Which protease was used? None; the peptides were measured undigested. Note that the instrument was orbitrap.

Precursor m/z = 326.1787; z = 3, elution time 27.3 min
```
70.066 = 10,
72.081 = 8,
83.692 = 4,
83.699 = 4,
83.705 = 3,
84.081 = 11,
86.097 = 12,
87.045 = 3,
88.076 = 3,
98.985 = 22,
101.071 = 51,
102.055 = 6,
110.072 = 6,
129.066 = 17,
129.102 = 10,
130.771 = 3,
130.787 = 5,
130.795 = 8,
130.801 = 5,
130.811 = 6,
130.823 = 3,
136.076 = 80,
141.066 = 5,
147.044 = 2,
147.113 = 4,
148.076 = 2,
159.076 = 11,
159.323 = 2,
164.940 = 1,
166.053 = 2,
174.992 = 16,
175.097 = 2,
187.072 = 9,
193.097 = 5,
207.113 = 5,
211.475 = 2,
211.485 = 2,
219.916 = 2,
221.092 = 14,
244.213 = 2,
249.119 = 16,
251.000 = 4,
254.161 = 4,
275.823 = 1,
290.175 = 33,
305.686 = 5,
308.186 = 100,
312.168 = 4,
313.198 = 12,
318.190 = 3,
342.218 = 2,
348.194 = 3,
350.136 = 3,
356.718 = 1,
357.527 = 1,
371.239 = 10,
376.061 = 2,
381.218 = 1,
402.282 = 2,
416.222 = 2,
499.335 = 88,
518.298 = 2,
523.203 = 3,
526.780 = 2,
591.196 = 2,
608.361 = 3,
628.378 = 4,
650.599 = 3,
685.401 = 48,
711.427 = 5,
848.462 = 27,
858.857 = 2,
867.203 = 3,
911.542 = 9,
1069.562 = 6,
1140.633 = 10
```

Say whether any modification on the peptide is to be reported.
No, none.

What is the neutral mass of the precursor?
By the relation M = (m/z − 1.00728) × 3, M is 975.514 Da.

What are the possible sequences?
  GAYGEPRVK: 0.99

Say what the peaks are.
147.11: y1 +K
402.28: y3 +RV
499.34: y4 +P
628.38: y5 +E
685.40: y6 +G
848.46: y7 +Y
129.07: b2 +GA
129.10: y1-H2O
305.69: y5-H2O 2+
416.22: y7-NH3 2+
101.07: a2
159.08: internal GE-CO
187.07: internal GE
193.10: internal YG-CO
221.09: internal YG
254.16: internal PR
350.14: internal YGE
70.07: imm. P
72.08: imm. V
84.08: imm. K-NH3
102.06: imm. E
136.08: imm. Y